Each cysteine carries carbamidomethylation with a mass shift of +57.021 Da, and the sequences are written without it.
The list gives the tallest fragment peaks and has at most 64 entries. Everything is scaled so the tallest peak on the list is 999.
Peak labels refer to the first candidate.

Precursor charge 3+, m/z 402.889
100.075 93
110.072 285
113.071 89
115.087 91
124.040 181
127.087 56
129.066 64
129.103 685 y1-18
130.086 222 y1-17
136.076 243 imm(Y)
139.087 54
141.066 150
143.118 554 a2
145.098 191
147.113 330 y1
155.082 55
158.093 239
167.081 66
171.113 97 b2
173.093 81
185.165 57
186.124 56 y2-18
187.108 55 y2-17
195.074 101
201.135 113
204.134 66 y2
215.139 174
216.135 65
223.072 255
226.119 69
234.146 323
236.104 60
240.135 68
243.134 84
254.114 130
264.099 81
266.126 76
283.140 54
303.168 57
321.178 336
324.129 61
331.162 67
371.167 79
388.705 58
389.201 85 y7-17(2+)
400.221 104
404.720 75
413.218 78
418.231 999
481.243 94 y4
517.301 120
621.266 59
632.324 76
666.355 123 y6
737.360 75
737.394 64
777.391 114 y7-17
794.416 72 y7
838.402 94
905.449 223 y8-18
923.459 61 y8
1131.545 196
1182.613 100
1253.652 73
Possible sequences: {"AVIEQGKNYGK": "99%"}
Modifications: none; Theoretical neutral mass: 1205.6404 Da; Intensity explained: 33%; Precursor neutral mass: 1205.645 Da; Stretches of unproven order: A1-V2, G6-K7, N8-Y9
Likely interfering peptide: NAATAGHEKVDVPSSK (4+), giving y2 234.15, y3 321.18, y4 418.23, y5 517.30, y6 632.32, y11 1182.61, y12 1253.65

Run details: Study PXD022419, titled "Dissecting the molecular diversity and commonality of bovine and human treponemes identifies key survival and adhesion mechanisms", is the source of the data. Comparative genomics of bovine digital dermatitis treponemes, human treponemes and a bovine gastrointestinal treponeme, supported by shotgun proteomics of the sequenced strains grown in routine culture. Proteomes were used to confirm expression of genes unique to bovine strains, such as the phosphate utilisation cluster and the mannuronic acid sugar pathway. Recorded for this sample: material: cell pellet. Protease: trypsin. MS used: Q Exactive.